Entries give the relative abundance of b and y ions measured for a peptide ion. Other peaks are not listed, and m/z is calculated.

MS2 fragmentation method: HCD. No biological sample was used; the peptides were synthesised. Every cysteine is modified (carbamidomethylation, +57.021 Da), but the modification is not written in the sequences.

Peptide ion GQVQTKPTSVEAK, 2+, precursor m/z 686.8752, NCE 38
147.113 19 (y1)
186.087 100 (b2)
218.150 32 (y2)
285.156 24 (b3)
347.193 9 (y3)
413.214 2 (b4)
446.261 3 (y4)
514.262 19 (b5)
533.293 6 (y5)
594.335 3 (y11 2+)
634.341 5 (y6)
642.357 6 (b6)
731.393 73 (y7)
859.488 19 (y8)
927.489 5 (b9)
960.536 22 (y9)
1026.558 2 (b10)
1088.595 10 (y10)
1187.663 5 (y11)

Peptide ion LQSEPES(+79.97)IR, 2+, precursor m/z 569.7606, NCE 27
175.119 8 (y1)
242.150 74 (b2)
288.203 12 (y2)
329.182 12 (b3)
341.152 11 (y5 2+)
458.225 8 (b4)
513.219 4 (y8 2+)
681.297 51 (y5)
810.339 5 (y6)
897.371 100 (y7)

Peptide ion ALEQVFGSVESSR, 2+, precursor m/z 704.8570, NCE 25
175.119 2 (y1)
185.128 23 (b2)
262.151 3 (y2)
314.171 13 (b3)
349.183 11 (y3)
434.712 3 (y8 2+)
442.230 28 (b4)
478.226 14 (y4)
484.246 2 (y9 2+)
541.298 36 (b5)
548.275 7 (y10 2+)
577.294 10 (y5)
612.796 9 (y11 2+)
664.326 13 (y6)
669.338 1 (y12 2+)
688.366 10 (b6)
721.348 62 (y7)
745.388 3 (b7)
832.420 2 (b8)
868.416 100 (y8)
967.484 28 (y9)
1095.543 12 (y10)
1224.585 6 (y11)

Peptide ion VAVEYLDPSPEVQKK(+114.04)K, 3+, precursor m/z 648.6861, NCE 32
147.113 11 (y1)
171.113 53 (b2)
270.181 8 (b3)
399.224 7 (b4)
485.788 59 (y7 2+)
517.346 5 (y3)
529.304 7 (y8 2+)
577.830 100 (y9 2+)
635.344 24 (y10 2+)
645.404 7 (y4)
691.886 13 (y11 2+)
744.473 10 (y5)
773.417 25 (y12 2+)
837.938 14 (y13 2+)
873.515 9 (y6)
887.451 6 (b8)
970.568 43 (y7)
1057.600 13 (y8)
1154.653 60 (y9)
1269.680 18 (y10)

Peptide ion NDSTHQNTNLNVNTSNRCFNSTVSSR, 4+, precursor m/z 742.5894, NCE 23
506.708 17 (b9 2+)
563.250 25 (b10 2+)
620.271 17 (b11 2+)
669.805 25 (b12 2+)
707.828 25 (y12 2+)
724.347 17 (y19 3+)
758.352 25 (y13 2+)
815.374 100 (y14 2+)
864.908 42 (y15 2+)
913.427 25 (y24 3+)
921.929 58 (y16 2+)
978.471 17 (y17 2+)
1012.408 17 (b9)

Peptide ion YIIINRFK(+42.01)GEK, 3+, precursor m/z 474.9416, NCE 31
147.113 7 (y1)
276.155 2 (y2)
277.155 9 (b2)
333.177 6 (y3)
460.751 6 (y7 2+)
503.282 2 (y4)
517.293 29 (y8 2+)
573.835 100 (y9 2+)
574.335 53 (b9 2+)
630.377 19 (y10 2+)
650.351 2 (y5)
806.452 1 (y6)
920.495 10 (y7)
1033.579 6 (y8)

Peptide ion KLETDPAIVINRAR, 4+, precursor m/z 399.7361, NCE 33
175.119 31 (y1)
242.186 5 (b2)
246.156 4 (y2)
258.654 2 (y4 2+)
281.184 3 (y7 3+)
315.196 16 (y5 2+)
337.214 12 (y9 3+)
342.682 3 (b6 2+)
364.730 57 (y6 2+)
371.229 7 (b3)
421.272 100 (y7 2+)
456.791 53 (y8 2+)
472.277 6 (b4)
505.317 29 (y9 2+)
516.300 3 (y4)
587.304 36 (b5)
613.354 4 (y11 2+)
629.384 4 (y5)
684.356 2 (b6)
755.393 5 (b7)